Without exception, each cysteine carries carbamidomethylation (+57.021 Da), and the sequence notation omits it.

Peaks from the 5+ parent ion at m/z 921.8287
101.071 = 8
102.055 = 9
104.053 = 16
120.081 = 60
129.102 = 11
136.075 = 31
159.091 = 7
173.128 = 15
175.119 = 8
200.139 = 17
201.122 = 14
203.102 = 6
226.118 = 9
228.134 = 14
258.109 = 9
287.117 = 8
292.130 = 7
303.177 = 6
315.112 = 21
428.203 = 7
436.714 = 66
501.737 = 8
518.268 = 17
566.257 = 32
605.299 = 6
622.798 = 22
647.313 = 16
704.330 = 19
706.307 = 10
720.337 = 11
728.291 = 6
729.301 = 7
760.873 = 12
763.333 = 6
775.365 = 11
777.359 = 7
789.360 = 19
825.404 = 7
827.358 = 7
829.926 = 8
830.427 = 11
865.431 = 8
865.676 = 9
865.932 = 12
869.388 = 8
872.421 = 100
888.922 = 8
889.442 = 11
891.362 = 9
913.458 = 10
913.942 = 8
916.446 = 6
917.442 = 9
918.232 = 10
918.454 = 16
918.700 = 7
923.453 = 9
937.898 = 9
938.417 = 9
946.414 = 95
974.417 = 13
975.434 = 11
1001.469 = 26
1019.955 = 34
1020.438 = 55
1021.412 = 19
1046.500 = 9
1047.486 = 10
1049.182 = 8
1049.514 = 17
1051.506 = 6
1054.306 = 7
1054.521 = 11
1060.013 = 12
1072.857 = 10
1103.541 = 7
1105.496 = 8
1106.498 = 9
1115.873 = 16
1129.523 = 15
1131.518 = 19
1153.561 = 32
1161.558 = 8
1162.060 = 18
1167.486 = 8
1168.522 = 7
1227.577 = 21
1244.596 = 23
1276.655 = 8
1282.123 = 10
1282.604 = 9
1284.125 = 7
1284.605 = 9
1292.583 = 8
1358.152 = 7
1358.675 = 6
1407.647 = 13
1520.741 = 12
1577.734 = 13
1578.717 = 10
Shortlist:
1) RPSYTN[+0.9840]GPQEIYIQQGN[+0.9840]GIFGMIFPGCPSTYQEPQESQQR (high, 90%)
PTMs: deamidation on N6 and deamidation on N17 | Molecular formula: C201H298N54O67S2 | Theoretical neutral mass: 4604.1013 Da | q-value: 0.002 | Neutral mass: 4604.107 Da
Annotation: 101.071 imm(Q), 102.055 imm(E), 104.053 imm(M), 120.081 imm(F), 136.075 imm(Y), 175.119 y1, 226.118 int. PQ, 258.109 int. QE, 292.130 int. YQ, 303.177 y2, 315.112 int. PGC, 428.203 y7-17^2, 436.714 y7^2, 501.737 b9^2, 518.268 y4, 566.257 b10^2, 605.299 b5, 622.798 b11^2, 647.313 y5, 704.330 b12^2, 706.307 int. PSTYQE, 720.337 b6, 760.873 b13^2, 775.365 y6, 777.359 b7, 789.360 y13^2, 869.388 y14^2, 872.421 y7, 888.922 b15^2, 917.442 b16^2, 918.232 precursor-18^5, 937.898 y16-17^2, 946.414 y16^2, 1001.469 y8, 1019.955 y17^2, 1051.506 b19-17^2, 1060.013 b19^2, 1129.523 y9, 1131.518 b10, 1153.561 b21-17^2, 1162.060 b21^2, 1227.577 b22^2, 1244.596 b11, 1284.125 b23^2, 1292.583 y10, 1407.647 b12, 1520.741 b13, 1577.734 y13

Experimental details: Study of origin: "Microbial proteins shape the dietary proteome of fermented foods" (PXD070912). Metaproteomic survey of 17 fermented foods, each analysed in triplicate, to measure how much microbial protein contributes to the food proteome. This subset holds three tempeh runs. The sample: material: tempeh; extract: SDS lysate, S-Trap tryptic peptides. Cleaved with trypsin. Instrument used: Orbitrap Exploris 480. Fragmentation used: HCD.